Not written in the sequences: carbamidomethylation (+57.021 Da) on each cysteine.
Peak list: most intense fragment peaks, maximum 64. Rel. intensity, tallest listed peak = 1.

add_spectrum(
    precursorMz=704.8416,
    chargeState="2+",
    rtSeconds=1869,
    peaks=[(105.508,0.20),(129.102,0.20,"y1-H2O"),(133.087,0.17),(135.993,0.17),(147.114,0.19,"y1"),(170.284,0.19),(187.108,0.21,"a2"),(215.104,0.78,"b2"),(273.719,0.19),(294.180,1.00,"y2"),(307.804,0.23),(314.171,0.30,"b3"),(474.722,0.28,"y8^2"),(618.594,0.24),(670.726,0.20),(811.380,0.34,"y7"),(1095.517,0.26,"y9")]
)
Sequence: DVVFHDVTSDFK
Est. probability: 0.99
Molecular formula: C64H93N15O21 | Mass error: +1.1 ppm | Explained intensity: 69% | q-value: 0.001 | Observed mass: 1407.669 Da | Residues the ladder does not order: D1-V2, D6-D10

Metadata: Digest: trypsin. Setup: Q Exactive, HCD.